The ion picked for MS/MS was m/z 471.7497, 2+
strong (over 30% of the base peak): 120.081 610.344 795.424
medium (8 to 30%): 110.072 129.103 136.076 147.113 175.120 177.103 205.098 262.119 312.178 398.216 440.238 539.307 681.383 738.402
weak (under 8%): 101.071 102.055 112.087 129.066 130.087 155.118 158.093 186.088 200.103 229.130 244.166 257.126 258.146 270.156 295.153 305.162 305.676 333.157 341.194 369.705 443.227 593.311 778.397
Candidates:
1) FGGAAVQHR (confidence 0.99)
Molecular formula: C41H63N15O11 | Theoretical neutral mass: 941.4831 Da | Intensity explained: 88% | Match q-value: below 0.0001 | Order not fixed by the main ion series: none
Assignments: 175.120: y1+; 312.178: y2+; 440.238: y3+; 539.307: y4+; 270.156: y4++; 610.344: y5+; 305.676: y5++; 681.383: y6+; 341.194: y6++; 738.402: y7+; 369.705: y7++; 795.424: y8+; 398.216: y8++; 205.098: b2+; 262.119: b3+; 333.157: b4+; 158.093: y1-NH3+; 295.153: y2-NH3+; 593.311: y5-NH3+; 778.397: y8-NH3+; 177.103: a2+; 305.162: a4+; 129.066: internal GA; 186.088: internal GGA; 200.103: internal GAA; 257.126: internal GGAA; 101.071: Imm-Q; 110.072: Imm-H; 112.087: Imm-R-NH3; 120.081: Imm-F

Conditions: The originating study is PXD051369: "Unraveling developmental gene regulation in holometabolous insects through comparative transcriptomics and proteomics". Derived from Bombyx mori. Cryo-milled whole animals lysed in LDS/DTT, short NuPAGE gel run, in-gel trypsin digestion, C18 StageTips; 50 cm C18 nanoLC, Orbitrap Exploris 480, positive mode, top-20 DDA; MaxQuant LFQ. The sample: material: whole animal; time: pupa, day 3 post-pupation; stage: pupa. Enzymatic digestion was performed using trypsin. The measurements used Orbitrap Exploris 480 as the mass spectrometer and HCD for fragmentation.